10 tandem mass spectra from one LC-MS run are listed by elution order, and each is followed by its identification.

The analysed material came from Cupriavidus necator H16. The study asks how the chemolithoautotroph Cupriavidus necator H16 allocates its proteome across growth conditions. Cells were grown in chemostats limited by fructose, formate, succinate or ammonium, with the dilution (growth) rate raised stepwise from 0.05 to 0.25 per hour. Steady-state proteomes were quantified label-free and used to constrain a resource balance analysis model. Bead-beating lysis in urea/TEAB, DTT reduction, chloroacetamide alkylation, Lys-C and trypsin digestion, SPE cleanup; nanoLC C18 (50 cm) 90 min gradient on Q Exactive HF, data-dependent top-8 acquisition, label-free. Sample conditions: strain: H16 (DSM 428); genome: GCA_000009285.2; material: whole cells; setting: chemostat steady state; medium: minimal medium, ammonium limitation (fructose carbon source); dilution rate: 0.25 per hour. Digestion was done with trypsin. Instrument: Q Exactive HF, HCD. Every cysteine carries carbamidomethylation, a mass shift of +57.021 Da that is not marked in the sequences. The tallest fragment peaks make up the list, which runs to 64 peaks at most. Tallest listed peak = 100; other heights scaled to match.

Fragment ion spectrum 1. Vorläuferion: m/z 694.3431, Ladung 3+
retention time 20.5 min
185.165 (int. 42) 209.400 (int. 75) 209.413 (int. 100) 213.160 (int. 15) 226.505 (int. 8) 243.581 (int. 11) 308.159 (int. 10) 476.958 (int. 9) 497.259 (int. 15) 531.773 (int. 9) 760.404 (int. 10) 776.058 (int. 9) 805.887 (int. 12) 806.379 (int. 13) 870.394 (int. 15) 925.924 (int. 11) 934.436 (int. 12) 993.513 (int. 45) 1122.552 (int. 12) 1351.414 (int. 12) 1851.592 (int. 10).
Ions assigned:
m/z 993.513: y9
m/z 497.259: y9++
m/z 1122.552: y10
m/z 805.887: y15++
m/z 870.394: y16++
m/z 934.436: y17++
m/z 213.160: b2
m/z 925.924: y17-NH3++
m/z 185.165: a2
Best match: IVQEGNM[+15.9949]AVEPSQSGYARK at M+1 (90%)

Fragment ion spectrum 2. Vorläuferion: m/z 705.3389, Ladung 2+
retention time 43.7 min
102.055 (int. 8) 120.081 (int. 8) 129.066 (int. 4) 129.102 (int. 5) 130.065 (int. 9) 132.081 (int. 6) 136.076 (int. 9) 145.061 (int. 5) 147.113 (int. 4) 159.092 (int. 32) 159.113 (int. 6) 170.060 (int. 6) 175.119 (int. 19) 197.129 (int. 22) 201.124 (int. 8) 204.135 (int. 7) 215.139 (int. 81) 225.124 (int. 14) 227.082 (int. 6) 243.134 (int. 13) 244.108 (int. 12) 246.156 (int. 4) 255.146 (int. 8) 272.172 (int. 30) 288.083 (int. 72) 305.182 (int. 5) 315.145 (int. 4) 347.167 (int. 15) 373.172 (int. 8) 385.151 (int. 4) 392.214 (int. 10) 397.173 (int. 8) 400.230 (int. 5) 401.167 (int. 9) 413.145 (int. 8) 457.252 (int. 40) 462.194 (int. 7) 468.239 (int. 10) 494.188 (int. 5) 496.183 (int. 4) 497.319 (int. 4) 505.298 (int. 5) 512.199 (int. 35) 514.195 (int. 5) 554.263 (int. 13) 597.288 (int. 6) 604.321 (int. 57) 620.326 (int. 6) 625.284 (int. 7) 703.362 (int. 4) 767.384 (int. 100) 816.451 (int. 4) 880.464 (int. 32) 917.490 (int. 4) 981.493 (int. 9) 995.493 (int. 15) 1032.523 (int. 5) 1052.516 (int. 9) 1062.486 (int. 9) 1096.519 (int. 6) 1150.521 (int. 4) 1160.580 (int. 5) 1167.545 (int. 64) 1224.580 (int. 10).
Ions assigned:
m/z 175.119: y1
m/z 272.172: y2
m/z 400.230: y3
m/z 457.252: y4
m/z 604.321: y5
m/z 767.384: y6
m/z 880.464: y7
m/z 995.493: y8
m/z 1052.516: y9
m/z 1167.545: y10
m/z 243.134: b2
m/z 255.146: y2-NH3
m/z 1150.521: y10-NH3
m/z 225.124: b2-H2O
m/z 397.173: b4-H2O
m/z 512.199: b5-H2O
m/z 625.284: b6-H2O
m/z 102.055: a1
m/z 215.139: a2
m/z 288.083: int N[+0.9840]GD
m/z 401.167: int LN[+0.9840]GD
m/z 120.081: F immonium
m/z 136.076: Y immonium
Best match: ELN[+0.9840]GDIYFGQPR (99%)

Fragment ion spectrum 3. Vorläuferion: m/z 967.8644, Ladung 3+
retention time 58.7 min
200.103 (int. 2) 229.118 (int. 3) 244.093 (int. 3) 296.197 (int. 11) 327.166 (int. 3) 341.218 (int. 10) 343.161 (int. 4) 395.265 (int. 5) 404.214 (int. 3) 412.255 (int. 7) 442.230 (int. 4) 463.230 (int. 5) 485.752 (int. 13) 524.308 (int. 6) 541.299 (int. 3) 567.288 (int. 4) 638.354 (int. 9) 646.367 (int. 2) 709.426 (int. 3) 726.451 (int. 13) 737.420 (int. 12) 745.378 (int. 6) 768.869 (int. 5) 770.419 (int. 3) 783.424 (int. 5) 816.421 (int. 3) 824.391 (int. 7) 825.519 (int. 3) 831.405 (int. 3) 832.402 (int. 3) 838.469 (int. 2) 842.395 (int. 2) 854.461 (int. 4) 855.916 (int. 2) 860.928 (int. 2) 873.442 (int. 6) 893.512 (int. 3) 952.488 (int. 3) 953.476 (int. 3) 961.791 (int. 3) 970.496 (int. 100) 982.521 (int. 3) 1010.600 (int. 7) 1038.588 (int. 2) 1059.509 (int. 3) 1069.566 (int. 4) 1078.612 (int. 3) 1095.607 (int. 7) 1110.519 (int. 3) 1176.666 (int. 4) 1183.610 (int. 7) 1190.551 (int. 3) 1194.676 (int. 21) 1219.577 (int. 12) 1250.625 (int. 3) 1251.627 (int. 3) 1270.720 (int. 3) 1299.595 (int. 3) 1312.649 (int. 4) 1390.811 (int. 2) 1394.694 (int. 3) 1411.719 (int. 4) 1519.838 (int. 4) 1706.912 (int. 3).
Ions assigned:
m/z 404.214: y4
m/z 745.378: y8
m/z 816.421: y9
m/z 873.442: y10
m/z 970.496: y11
m/z 485.752: y11++
m/z 1069.566: y12
m/z 1183.610: y13
m/z 1312.649: y14
m/z 1411.719: y15
m/z 1706.912: y18
m/z 341.218: b3
m/z 412.255: b4
m/z 709.426: b7
m/z 838.469: b8
m/z 1038.588: b10
m/z 1095.607: b11
m/z 1194.676: b12
m/z 952.488: y11-H2O
m/z 953.476: y11-NH3
m/z 1394.694: y15-NH3
m/z 1176.666: b12-H2O
m/z 200.103: int QA
m/z 229.118: int VE
m/z 244.093: int EN
m/z 296.197: int VPV
m/z 343.161: int VEN
m/z 395.265: int VPVV
m/z 442.230: int VVEN
m/z 524.308: int PVVVE
m/z 638.354: int PVVVEN
Best match: LVQAPLSESLGVPVVVENVPGAGGNIAADK at M+1 (99%)

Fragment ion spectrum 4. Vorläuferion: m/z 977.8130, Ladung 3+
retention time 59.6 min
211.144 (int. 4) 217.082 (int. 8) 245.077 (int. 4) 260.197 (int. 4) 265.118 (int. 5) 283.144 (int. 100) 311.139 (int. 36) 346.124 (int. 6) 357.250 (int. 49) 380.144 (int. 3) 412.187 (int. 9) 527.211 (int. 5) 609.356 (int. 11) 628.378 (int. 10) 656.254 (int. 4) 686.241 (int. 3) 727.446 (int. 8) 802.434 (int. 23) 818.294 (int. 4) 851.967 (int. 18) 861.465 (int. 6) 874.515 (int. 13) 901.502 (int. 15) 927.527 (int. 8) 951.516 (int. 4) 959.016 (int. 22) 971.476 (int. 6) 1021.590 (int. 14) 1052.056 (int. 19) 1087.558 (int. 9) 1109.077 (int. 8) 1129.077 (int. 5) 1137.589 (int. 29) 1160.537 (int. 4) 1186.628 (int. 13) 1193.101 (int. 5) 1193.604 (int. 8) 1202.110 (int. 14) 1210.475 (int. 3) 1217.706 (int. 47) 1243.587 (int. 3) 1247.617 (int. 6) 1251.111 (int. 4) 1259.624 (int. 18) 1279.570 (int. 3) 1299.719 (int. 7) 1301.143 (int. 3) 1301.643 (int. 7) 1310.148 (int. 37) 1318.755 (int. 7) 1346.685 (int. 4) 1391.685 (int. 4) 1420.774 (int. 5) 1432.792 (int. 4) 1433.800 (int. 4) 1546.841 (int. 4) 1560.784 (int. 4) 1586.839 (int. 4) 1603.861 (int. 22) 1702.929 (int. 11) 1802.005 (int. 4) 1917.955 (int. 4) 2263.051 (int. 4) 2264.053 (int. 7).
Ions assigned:
m/z 260.197: y2
m/z 357.250: y3
m/z 628.378: y5
m/z 727.446: y6
m/z 874.515: y7
m/z 1021.590: y8
m/z 1217.706: y10
m/z 609.356: y10++
m/z 1318.755: y11
m/z 1432.792: y12
m/z 1546.841: y13
m/z 1603.861: y14
m/z 802.434: y14++
m/z 1702.929: y15
m/z 851.967: y15++
m/z 1802.005: y16
m/z 901.502: y16++
m/z 959.016: y17++
m/z 1052.056: y18++
m/z 1109.077: y19++
m/z 1137.589: y20++
m/z 1202.110: y21++
m/z 1259.624: y22++
m/z 1310.148: y23++
m/z 1391.685: y24++
m/z 311.139: b2
m/z 412.187: b3
m/z 527.211: b4
m/z 656.254: b5
m/z 1586.839: y14-NH3
m/z 1129.077: y20-NH3++
m/z 1193.101: y21-H2O++
m/z 1193.604: y21-NH3++
m/z 1251.111: y22-NH3++
m/z 1301.143: y23-H2O++
m/z 1301.643: y23-NH3++
m/z 1210.475: b10-NH3
m/z 283.144: a2
m/z 971.476: parent-NH3+++
m/z 211.144: int PL
m/z 217.082: int TD
m/z 245.077: int DE
m/z 265.118: int YT
m/z 346.124: int TDE
m/z 380.144: int YTD
m/z 1433.800: y12 isotope
Best match: FYTDEGNWDVVGNNTPVFFVRDPLK at M+2 (99%)

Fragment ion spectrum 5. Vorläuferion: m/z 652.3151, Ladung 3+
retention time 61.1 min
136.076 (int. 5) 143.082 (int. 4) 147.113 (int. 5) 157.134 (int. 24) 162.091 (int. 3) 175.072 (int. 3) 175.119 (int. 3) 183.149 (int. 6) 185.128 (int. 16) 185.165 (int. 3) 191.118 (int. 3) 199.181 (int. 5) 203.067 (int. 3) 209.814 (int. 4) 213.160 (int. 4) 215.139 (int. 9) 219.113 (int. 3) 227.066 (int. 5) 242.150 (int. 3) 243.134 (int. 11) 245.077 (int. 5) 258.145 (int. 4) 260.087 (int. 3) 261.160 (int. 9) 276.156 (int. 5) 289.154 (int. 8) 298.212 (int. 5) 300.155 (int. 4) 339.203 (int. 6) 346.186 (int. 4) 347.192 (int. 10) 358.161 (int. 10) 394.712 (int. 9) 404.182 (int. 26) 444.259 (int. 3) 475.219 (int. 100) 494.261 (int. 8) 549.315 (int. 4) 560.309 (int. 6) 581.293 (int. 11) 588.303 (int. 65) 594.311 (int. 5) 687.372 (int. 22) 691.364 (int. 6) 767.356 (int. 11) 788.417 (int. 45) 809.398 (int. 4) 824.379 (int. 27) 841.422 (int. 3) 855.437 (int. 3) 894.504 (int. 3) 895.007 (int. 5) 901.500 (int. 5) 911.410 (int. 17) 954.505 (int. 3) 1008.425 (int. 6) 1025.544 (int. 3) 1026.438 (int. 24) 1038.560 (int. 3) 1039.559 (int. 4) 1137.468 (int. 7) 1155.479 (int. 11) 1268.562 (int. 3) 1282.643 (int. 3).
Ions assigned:
m/z 147.113: y1
m/z 276.156: y2
m/z 347.192: y3
m/z 494.261: y4
m/z 581.293: y5
m/z 767.356: y7
m/z 824.379: y8
m/z 911.410: y9
m/z 1026.438: y10
m/z 1155.479: y11
m/z 1268.562: y12
m/z 289.154: b2
m/z 404.182: b3
m/z 475.219: b4
m/z 588.303: b5
m/z 687.372: b6
m/z 258.145: y2-H2O
m/z 1008.425: y10-H2O
m/z 1137.468: y11-H2O
m/z 261.160: a2
m/z 560.309: a5
m/z 157.134: int AL-CO
m/z 175.072: int DS-CO
m/z 185.128: int AL
m/z 185.165: int LV-CO
m/z 191.118: int FA-CO
m/z 203.067: int DS
m/z 213.160: int LV
m/z 215.139: int LE-CO
m/z 219.113: int FA
m/z 227.066: int ED-H2O
m/z 243.134: int LE
m/z 245.077: int ED
m/z 260.087: int DSG
m/z 300.155: int DAL
m/z 358.161: int LED
m/z 136.076: Y immonium
Best match: [+26.0157]-VYDALVLEDSGDASFAEK (90%)

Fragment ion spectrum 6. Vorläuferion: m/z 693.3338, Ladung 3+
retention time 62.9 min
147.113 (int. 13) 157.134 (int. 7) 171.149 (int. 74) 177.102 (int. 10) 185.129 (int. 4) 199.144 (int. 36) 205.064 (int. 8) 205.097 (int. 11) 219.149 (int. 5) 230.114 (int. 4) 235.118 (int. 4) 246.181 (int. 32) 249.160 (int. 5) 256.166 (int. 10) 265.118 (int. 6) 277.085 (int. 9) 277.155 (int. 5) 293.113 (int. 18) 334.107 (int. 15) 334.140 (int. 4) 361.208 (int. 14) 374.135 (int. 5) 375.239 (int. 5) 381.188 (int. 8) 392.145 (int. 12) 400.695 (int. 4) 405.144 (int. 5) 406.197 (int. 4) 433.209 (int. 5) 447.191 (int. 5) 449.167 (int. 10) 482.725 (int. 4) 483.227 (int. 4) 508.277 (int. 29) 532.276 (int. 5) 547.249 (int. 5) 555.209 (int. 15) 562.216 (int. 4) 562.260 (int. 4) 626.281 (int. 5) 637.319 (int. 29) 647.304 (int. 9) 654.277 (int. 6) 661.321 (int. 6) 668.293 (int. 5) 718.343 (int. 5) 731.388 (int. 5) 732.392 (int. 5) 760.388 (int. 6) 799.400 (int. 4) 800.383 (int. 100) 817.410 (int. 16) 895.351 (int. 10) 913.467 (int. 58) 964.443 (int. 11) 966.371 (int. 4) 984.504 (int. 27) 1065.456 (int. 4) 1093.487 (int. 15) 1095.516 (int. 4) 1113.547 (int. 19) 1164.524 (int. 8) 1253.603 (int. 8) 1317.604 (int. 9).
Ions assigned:
m/z 147.113: y1
m/z 246.181: y2
m/z 361.208: y3
m/z 508.277: y4
m/z 637.319: y5
m/z 800.383: y6
m/z 400.695: y6++
m/z 913.467: y7
m/z 984.504: y8
m/z 1113.547: y9
m/z 1317.604: y11
m/z 199.144: b2
m/z 256.166: b3
m/z 532.276: b5
m/z 647.304: b6
m/z 760.388: b7
m/z 817.410: b8
m/z 964.443: b9
m/z 1093.487: b10
m/z 1164.524: b11
m/z 1253.603: y11-CH4SO
m/z 799.400: b8-H2O
m/z 171.149: a2
m/z 732.392: a7
m/z 157.134: int AI-CO
m/z 177.102: int GF-CO
m/z 185.129: int AI
m/z 205.064: int GM[+15.9949]
m/z 205.097: int GF
m/z 249.160: int IY-CO
m/z 265.118: int YE-CO
m/z 277.085: int M[+15.9949]E
m/z 277.155: int IY
m/z 293.113: int YE
m/z 334.107: int GM[+15.9949]E
m/z 334.140: int GFE
m/z 374.135: int FED-H2O
m/z 392.145: int FED
m/z 405.144: int GM[+15.9949]EA
m/z 406.197: int IYE
m/z 433.209: int VGFE
m/z 447.191: int LGM[+15.9949]E
m/z 449.167: int GFED
m/z 555.209: int YEFD
Best match: VVGFEDLGM[+15.9949]EAIYEFDVK at M+1 (99%)

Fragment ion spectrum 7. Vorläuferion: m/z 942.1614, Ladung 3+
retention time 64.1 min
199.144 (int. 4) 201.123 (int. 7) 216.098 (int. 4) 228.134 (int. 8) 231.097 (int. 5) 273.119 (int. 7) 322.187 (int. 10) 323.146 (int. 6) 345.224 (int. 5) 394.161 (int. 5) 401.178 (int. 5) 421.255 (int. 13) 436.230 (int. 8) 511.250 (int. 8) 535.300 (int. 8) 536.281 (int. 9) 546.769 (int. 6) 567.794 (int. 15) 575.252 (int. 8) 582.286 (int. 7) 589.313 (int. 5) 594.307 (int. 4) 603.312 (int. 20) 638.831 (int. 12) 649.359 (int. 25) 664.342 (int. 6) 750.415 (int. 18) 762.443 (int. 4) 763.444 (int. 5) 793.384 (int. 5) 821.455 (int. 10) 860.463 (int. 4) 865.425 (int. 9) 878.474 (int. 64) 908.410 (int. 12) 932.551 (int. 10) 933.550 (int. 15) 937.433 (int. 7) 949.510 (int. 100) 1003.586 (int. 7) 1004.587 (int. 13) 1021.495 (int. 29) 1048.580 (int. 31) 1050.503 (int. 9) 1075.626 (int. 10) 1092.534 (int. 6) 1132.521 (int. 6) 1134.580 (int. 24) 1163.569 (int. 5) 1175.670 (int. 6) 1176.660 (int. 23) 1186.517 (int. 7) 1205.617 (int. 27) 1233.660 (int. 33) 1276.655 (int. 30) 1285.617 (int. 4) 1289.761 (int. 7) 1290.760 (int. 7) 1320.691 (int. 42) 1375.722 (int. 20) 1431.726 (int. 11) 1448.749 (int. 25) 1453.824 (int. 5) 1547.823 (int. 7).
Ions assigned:
m/z 322.187: y2
m/z 421.255: y3
m/z 536.281: y4
m/z 750.415: y6
m/z 821.455: y7
m/z 878.474: y8
m/z 949.510: y9
m/z 1048.580: y10
m/z 1233.660: y12
m/z 1320.691: y13
m/z 1448.749: y14
m/z 1547.823: y15
m/z 323.146: b3
m/z 436.230: b4
m/z 535.300: b5
m/z 664.342: b6
m/z 793.384: b7
m/z 908.410: b8
m/z 1021.495: b9
m/z 511.250: b9++
m/z 1134.580: b10
m/z 567.794: b10++
m/z 1205.617: b11
m/z 603.312: b11++
m/z 1276.655: b12
m/z 638.831: b12++
m/z 1375.722: b13
m/z 860.463: y8-H2O
m/z 1431.726: y14-NH3
m/z 594.307: b11-H2O++
m/z 216.098: int QS
m/z 228.134: int VQ
m/z 273.119: int QSG
m/z 401.178: int QSGQ
Best match: GQHLVEEDLLAAVQSGQVAGATLDVFR at M+1 (99%)

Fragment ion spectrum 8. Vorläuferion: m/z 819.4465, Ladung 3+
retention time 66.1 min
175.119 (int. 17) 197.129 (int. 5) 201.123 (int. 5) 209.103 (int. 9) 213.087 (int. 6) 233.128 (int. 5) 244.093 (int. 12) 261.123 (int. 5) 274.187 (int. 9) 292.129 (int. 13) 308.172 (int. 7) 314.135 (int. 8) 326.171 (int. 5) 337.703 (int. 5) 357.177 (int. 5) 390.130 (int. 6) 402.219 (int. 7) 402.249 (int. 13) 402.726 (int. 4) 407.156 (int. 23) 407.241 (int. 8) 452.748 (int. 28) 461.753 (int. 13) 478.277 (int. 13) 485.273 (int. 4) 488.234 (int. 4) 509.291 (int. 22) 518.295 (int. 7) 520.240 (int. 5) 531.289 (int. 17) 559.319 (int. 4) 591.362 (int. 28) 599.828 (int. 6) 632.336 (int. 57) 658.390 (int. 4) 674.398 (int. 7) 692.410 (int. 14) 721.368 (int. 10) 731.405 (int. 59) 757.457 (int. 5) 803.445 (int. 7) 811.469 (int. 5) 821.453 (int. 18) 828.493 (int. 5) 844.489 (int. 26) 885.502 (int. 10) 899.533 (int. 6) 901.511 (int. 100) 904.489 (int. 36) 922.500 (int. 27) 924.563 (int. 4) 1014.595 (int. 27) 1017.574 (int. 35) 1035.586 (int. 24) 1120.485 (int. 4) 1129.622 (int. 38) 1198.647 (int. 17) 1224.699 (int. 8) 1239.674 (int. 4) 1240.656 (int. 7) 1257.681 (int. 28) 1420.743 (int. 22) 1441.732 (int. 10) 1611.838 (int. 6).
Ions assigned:
m/z 175.119: y1
m/z 274.187: y2
m/z 402.249: y3
m/z 531.289: y4
m/z 632.336: y5
m/z 731.405: y6
m/z 844.489: y7
m/z 901.511: y8
m/z 1014.595: y9
m/z 1129.622: y10
m/z 1257.681: y11
m/z 1420.743: y12
m/z 209.103: b2
m/z 308.172: b3
m/z 407.241: b4
m/z 478.277: b5
m/z 591.362: b6
m/z 692.410: b7
m/z 821.453: b8
m/z 922.500: b9
m/z 461.753: b9++
m/z 1035.586: b10
m/z 518.295: b10++
m/z 1198.647: b11
m/z 599.828: b11++
m/z 1441.732: b13
m/z 721.368: b13++
m/z 1611.838: b15
m/z 1239.674: y11-H2O
m/z 1240.656: y11-NH3
m/z 674.398: b7-H2O
m/z 337.703: b7-H2O++
m/z 803.445: b8-H2O
m/z 904.489: b9-H2O
m/z 452.748: b9-H2O++
m/z 1017.574: b10-H2O
m/z 509.291: b10-H2O++
m/z 201.123: int VT
m/z 244.093: int QD
m/z 292.129: int YQ
m/z 357.177: int QDL
m/z 407.156: int YQD
m/z 520.240: int LYQD
Best match: HAVVALTETLYQDLGLVTEQVR at M+1 (99%)

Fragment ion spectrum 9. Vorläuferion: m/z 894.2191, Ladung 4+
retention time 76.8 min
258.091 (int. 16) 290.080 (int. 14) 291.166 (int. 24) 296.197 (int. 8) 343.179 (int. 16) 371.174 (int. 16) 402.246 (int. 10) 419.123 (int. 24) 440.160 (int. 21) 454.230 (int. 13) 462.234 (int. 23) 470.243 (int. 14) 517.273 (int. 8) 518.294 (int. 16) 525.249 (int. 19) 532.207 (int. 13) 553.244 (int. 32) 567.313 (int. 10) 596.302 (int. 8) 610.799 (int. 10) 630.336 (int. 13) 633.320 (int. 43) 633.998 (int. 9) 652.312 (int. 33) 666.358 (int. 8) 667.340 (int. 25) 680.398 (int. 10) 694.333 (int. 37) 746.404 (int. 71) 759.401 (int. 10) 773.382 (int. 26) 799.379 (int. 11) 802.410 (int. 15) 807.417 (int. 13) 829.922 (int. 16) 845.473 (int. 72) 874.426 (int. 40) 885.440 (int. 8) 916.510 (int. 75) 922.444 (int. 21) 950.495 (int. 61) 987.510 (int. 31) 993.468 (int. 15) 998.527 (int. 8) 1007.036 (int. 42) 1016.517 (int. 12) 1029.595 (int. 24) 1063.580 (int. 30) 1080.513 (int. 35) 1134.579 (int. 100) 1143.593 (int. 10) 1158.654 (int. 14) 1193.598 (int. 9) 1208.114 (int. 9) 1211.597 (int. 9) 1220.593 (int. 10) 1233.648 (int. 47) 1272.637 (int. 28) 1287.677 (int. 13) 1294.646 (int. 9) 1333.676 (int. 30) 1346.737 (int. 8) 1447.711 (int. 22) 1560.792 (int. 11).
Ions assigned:
m/z 291.166: y3
m/z 518.294: y5
m/z 633.320: y6
m/z 746.404: y7
m/z 845.473: y8
m/z 916.510: y9
m/z 1029.595: y10
m/z 1287.677: y12
m/z 1447.711: y13
m/z 1560.792: y14
m/z 666.358: b6
m/z 993.468: b9
m/z 1220.593: b11
m/z 610.799: b11++
m/z 1333.676: b12
m/z 667.340: b12++
m/z 773.382: b14++
m/z 829.922: b15++
m/z 596.302: b16+++
m/z 950.495: b17++
m/z 633.998: b17+++
m/z 1007.036: b18++
m/z 1063.580: b19++
m/z 1143.593: b20++
m/z 1208.114: b21++
m/z 1272.637: b22++
m/z 885.440: b16-NH3++
m/z 998.527: b18-NH3++
m/z 1134.579: b20-H2O++
m/z 290.080: int CE
m/z 419.123: int CEE
m/z 454.230: int PDIQ
m/z 532.207: int LCEE
m/z 567.313: int PDIQL
m/z 680.398: int PDIQLL
Best match: LADTHKPDDLNLPDIQLLLCEELAVIDNLSGK at M+1 (99%)

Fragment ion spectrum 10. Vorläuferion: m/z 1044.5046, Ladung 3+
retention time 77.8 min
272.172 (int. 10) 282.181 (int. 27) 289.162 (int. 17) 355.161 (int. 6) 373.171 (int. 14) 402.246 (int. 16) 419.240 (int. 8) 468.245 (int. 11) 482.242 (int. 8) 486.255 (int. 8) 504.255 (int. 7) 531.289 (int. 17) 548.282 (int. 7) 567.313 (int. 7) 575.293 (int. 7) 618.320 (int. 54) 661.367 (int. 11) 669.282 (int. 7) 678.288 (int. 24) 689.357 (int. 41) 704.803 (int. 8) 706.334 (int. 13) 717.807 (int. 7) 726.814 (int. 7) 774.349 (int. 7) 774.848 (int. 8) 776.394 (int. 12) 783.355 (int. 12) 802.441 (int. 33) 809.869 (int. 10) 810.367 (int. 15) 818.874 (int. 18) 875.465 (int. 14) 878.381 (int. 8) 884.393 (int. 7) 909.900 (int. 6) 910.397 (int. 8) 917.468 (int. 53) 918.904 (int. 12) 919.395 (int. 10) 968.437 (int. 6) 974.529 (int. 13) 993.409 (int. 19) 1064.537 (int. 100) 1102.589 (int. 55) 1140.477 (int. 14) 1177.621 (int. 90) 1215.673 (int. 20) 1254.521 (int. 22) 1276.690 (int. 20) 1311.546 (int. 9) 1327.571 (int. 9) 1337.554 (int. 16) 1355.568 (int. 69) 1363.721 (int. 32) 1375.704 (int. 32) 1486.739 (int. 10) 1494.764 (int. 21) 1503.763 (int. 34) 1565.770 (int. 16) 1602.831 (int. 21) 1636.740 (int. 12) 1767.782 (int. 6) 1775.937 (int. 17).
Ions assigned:
m/z 289.162: y2
m/z 402.246: y3
m/z 531.289: y4
m/z 618.320: y5
m/z 689.357: y6
m/z 802.441: y7
m/z 917.468: y8
m/z 1064.537: y9
m/z 1177.621: y10
m/z 1276.690: y11
m/z 1363.721: y12
m/z 1494.764: y13
m/z 1775.937: y16
m/z 504.255: b4
m/z 575.293: b5
m/z 706.334: b6
m/z 878.381: b8
m/z 993.409: b9
m/z 1140.477: b10
m/z 1254.521: b11
m/z 1355.568: b12
m/z 678.288: b12++
m/z 726.814: b13++
m/z 783.355: b14++
m/z 1636.740: b15
m/z 818.874: b15++
m/z 1767.782: b16
m/z 884.393: b16++
m/z 1337.554: b12-H2O
m/z 669.282: b12-H2O++
m/z 717.807: b13-H2O++
m/z 774.349: b14-H2O++
m/z 774.848: b14-NH3++
m/z 809.869: b15-H2O++
m/z 810.367: b15-NH3++
m/z 918.904: b17-H2O++
m/z 919.395: b17-NH3++
m/z 968.437: b18-H2O++
m/z 1327.571: a12
m/z 282.181: int PIA
Best match: RFAEAMGDDFNTPIAMSVLFDLASEINR at M+1 (99%)